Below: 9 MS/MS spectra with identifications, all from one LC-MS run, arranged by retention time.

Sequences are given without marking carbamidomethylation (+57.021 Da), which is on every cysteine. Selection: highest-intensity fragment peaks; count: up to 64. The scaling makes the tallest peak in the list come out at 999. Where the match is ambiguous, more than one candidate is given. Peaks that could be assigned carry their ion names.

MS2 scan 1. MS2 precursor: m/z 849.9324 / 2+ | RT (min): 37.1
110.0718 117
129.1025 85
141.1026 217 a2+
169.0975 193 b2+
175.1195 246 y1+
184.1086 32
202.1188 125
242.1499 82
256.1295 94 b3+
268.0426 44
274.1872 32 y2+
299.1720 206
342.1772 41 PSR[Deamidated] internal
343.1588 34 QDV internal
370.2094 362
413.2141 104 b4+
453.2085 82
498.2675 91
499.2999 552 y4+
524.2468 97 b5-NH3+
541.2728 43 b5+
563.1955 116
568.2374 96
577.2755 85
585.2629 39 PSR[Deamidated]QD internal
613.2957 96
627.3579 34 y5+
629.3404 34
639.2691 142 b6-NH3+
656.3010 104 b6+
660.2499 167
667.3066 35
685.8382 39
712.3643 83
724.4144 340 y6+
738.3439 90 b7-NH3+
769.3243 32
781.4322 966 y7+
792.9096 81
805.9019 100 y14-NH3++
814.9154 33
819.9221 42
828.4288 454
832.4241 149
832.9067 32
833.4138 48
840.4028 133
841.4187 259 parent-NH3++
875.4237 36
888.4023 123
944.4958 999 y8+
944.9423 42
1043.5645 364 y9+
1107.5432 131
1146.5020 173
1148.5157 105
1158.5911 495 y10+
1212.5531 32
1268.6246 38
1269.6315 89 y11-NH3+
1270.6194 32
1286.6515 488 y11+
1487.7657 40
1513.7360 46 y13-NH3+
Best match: APSR[Deamidated]QDVYGPQPQVR (confidence 99%)
Precursor error: +1.0 ppm
Taxon: Homo sapiens

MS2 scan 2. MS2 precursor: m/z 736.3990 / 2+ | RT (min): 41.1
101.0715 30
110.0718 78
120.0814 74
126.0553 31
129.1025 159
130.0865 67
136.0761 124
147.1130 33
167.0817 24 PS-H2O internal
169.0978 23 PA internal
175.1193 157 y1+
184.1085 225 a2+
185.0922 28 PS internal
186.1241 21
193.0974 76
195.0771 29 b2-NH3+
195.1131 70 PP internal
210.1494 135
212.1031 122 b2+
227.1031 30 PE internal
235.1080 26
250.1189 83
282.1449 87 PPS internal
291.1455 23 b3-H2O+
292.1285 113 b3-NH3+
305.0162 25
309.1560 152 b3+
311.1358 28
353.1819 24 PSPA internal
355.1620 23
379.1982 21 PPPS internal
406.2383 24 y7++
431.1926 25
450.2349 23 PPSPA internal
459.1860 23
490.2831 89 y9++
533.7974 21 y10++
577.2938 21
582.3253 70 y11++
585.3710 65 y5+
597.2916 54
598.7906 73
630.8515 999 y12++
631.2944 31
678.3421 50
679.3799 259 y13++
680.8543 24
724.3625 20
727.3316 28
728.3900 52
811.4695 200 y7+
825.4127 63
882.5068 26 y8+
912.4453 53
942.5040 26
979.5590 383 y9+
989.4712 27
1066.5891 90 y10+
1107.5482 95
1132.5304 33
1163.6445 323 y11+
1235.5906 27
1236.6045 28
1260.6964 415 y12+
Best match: NPPPSPAPEPTVIR (confidence 99%)
Precursor error: +0.3 ppm
Taxon: Homo sapiens

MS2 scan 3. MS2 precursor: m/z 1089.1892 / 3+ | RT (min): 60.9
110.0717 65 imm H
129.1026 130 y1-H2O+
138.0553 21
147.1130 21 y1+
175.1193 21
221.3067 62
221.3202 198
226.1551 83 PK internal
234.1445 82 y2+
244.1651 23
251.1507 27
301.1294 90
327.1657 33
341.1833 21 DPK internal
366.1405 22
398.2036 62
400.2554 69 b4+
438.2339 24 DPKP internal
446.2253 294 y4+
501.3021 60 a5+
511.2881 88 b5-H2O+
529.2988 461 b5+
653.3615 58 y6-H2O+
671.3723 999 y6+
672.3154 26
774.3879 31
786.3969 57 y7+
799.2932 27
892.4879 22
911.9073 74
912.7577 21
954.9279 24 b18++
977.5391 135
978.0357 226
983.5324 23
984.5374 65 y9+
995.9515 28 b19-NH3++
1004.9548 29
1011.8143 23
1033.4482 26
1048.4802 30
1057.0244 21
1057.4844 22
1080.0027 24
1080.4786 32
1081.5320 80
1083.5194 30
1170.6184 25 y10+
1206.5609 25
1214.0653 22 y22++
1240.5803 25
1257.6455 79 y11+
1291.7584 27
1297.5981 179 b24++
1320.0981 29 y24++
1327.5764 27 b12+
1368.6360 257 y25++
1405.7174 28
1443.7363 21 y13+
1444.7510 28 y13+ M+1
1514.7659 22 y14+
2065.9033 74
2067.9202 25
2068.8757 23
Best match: KSALEPPDMDQDAQSHASVSWVVDPKPDSK selected as M+1 (confidence 90%)
Taxon: Homo sapiens

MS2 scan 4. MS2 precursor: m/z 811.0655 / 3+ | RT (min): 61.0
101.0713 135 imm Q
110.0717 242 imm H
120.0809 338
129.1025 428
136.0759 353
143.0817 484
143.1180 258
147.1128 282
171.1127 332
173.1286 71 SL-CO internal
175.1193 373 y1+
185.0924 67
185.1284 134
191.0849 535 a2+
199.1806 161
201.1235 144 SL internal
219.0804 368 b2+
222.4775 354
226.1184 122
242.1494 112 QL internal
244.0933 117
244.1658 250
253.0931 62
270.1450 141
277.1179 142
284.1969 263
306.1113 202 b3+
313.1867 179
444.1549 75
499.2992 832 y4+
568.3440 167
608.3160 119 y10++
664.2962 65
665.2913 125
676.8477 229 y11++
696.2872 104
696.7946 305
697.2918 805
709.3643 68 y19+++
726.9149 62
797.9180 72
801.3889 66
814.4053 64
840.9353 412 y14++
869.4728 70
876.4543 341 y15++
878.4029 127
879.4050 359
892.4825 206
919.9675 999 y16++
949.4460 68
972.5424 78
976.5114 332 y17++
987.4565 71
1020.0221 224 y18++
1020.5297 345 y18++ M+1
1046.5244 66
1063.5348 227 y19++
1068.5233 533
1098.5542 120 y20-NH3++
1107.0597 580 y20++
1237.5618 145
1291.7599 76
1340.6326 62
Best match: SMSSSLSASQLHTVNMRDPLNR (confidence 99%)
Precursor error: +0.1 ppm
Taxon: Homo sapiens

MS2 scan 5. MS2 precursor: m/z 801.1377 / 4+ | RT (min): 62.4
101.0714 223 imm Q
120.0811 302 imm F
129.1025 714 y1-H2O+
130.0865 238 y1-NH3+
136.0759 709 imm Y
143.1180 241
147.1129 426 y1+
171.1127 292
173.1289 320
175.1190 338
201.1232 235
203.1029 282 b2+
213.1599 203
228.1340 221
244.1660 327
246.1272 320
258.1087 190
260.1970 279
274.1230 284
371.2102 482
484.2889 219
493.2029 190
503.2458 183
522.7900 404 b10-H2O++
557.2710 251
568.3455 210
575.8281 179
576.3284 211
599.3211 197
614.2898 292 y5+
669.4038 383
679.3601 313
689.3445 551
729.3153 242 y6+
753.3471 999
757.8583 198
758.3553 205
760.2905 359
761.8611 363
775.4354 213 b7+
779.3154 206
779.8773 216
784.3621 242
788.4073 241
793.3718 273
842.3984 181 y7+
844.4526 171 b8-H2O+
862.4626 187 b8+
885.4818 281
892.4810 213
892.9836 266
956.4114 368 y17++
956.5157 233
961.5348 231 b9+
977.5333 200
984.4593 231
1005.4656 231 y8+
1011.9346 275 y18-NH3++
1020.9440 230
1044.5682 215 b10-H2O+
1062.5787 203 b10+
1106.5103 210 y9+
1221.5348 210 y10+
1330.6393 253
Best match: TTSKPFISVTVQSSTESAQDTYLDSQDHK selected as M+1 (confidence 90%)
Taxon: Homo sapiens

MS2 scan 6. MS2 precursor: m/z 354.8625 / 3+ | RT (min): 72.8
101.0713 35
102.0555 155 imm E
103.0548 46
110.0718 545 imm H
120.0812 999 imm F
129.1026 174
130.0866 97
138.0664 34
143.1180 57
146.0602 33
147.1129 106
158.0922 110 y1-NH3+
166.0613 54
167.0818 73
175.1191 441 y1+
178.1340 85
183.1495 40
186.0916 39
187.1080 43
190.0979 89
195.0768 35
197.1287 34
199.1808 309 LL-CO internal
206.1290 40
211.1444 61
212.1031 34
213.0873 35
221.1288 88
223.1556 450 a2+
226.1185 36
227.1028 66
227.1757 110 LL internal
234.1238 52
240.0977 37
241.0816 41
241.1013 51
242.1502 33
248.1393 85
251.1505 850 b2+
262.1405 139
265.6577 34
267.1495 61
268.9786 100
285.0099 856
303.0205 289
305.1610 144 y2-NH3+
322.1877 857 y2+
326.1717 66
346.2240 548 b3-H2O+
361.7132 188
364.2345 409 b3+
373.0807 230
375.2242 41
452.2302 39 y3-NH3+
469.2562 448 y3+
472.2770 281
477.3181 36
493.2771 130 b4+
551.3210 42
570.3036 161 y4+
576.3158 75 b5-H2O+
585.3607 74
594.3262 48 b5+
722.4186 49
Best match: HLLETFFR (confidence 99%)
Precursor error: -0.1 ppm
Taxon: Homo sapiens

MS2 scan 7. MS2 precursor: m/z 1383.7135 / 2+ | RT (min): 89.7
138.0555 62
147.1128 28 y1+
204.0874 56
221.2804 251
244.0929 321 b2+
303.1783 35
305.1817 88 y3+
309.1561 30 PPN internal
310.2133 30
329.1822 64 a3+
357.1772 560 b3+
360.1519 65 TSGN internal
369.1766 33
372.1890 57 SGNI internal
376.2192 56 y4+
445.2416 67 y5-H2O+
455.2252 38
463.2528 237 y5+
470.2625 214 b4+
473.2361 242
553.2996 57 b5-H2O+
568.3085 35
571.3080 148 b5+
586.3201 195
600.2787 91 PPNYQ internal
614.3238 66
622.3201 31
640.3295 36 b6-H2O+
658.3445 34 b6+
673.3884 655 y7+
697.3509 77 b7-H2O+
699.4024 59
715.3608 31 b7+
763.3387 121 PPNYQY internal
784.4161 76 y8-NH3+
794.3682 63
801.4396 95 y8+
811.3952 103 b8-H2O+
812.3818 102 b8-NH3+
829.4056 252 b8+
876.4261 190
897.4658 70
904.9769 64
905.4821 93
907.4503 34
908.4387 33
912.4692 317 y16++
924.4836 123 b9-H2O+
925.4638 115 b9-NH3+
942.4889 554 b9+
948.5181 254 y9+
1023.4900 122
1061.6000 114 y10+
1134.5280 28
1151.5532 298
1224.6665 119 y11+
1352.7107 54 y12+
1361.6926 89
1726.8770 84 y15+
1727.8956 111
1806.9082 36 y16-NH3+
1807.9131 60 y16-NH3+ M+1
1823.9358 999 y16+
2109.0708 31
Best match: NEILTSGNIPPNYQYIFQPISASAK selected as M+1 (confidence 90%)
Taxon: Homo sapiens

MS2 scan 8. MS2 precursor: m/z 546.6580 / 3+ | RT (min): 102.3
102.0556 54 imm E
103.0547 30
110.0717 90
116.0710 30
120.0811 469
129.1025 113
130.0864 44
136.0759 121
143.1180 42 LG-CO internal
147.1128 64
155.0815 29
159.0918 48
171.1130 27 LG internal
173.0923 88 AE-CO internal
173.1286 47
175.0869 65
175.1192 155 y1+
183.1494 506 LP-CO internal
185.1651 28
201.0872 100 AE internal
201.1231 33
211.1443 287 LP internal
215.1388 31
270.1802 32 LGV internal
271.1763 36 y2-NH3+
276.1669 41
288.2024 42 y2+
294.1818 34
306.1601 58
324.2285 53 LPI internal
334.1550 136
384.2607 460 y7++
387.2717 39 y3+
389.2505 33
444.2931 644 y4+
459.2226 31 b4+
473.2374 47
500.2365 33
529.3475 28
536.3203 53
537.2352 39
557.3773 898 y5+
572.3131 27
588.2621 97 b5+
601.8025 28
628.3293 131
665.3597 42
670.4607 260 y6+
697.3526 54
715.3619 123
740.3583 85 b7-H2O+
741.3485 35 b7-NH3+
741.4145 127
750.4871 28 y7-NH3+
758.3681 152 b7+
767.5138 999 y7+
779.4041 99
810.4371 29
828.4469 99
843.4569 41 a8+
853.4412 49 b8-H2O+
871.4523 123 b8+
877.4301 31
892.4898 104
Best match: [Carbamyl]-SKAEELGLPILGVLR (confidence 99%)
Precursor error: +0.6 ppm
Taxon: Homo sapiens

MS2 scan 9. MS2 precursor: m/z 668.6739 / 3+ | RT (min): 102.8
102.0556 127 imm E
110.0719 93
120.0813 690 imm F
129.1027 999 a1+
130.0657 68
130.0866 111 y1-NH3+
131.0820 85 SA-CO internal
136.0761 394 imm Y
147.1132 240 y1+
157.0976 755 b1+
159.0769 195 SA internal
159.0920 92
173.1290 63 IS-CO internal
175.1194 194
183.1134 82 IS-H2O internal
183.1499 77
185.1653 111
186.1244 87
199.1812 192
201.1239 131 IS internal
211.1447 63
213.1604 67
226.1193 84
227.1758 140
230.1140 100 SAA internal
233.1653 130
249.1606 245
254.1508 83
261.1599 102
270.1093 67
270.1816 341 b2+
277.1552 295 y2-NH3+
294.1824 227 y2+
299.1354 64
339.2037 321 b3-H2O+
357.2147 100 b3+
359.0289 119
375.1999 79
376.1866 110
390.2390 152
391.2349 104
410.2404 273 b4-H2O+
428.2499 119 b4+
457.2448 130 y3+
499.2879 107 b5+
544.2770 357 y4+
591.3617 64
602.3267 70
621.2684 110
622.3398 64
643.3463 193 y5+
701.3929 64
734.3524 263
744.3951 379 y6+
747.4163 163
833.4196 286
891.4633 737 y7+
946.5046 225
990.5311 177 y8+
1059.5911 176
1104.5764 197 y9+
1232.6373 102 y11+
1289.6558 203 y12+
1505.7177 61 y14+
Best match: [Carbamyl]-IISAASEGGANVFTVSYFK (confidence 99%)
Precursor error: -0.1 ppm
Taxon: Homo sapiens

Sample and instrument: The biological material was derived from Homo sapiens. The digest was prepared with trypsin. Ion dissociation was performed by HCD.